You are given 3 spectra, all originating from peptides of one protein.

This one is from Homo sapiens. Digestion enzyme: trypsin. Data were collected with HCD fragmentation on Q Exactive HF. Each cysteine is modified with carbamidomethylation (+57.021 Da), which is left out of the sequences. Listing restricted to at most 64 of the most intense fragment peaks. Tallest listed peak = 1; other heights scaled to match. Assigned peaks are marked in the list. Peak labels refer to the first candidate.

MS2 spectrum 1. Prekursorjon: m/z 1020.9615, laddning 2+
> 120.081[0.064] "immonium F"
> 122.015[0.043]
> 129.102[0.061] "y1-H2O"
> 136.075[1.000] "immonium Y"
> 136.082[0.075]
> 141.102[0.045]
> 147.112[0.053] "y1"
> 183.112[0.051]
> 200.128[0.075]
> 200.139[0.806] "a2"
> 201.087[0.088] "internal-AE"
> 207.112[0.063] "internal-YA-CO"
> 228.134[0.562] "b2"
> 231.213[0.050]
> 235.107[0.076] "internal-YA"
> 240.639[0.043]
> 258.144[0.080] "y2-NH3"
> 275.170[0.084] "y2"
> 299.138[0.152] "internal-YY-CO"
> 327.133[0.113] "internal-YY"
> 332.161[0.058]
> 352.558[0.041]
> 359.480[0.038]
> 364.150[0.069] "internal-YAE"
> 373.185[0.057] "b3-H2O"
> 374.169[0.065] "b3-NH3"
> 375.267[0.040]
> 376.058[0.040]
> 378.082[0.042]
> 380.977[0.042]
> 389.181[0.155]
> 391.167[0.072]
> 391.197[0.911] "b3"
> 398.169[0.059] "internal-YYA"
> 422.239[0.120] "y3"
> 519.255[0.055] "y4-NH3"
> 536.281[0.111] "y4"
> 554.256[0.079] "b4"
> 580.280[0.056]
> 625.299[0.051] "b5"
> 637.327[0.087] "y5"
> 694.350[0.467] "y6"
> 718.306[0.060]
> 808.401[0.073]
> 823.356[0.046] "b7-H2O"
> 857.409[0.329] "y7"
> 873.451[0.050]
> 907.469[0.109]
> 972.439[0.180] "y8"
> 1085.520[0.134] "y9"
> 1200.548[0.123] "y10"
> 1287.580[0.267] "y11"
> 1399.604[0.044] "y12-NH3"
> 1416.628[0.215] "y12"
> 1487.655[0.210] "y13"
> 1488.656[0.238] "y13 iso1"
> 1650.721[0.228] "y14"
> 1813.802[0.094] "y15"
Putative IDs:
  NLYYAESDLDYGTNFQK | confident, 99%

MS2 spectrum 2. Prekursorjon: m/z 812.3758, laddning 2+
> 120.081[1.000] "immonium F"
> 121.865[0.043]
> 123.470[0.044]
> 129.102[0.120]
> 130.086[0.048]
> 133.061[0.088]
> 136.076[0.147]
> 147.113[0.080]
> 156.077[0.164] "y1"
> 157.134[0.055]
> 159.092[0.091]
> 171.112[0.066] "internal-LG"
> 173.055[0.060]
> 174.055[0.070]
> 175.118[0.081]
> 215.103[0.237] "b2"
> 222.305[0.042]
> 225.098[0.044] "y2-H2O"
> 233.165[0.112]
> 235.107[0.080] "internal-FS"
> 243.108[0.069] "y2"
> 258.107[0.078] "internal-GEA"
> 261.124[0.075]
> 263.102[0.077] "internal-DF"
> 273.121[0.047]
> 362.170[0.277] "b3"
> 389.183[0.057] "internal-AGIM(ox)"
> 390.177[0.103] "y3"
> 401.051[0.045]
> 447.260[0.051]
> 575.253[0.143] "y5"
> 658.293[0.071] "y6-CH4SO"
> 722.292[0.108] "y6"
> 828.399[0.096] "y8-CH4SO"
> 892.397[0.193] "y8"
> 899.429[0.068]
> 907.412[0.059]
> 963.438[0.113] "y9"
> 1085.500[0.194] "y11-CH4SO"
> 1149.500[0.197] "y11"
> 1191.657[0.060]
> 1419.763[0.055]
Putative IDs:
  VDFLGEAGIM(ox)GQFSH | confident, 99%

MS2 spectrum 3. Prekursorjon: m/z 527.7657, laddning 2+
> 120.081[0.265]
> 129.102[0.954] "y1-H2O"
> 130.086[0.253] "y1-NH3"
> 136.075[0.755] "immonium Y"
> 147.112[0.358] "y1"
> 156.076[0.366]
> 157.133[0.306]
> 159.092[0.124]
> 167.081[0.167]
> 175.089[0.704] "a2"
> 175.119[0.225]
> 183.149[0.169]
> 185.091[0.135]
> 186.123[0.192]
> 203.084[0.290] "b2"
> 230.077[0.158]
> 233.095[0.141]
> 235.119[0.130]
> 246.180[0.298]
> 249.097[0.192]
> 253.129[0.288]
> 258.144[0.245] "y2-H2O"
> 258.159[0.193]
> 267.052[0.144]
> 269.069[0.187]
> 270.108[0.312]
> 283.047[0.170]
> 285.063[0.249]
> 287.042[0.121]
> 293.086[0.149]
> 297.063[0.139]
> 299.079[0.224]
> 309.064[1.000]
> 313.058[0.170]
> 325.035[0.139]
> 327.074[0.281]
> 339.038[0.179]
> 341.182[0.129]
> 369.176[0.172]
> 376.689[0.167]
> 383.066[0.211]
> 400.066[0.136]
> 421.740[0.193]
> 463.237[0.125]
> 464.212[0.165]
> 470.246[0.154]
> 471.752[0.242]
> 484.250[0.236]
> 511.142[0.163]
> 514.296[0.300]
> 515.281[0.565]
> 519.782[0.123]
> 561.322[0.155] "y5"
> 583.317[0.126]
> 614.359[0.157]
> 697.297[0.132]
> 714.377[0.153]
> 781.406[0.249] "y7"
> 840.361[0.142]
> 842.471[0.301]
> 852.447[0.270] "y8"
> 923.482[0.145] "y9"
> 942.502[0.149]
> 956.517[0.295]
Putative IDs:
  MAAGYTAIEK | confident, 99%

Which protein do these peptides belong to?
Ephrin type-A receptor 2 (EPHA2, P29317).

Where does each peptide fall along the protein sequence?
NLYYAESDLDYGTNFQK (120-136), VDFLGEAGIMGQFSH (658-672), MAAGYTAIEK (926-935).

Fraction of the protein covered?
42 of 976 residues; coverage 4%.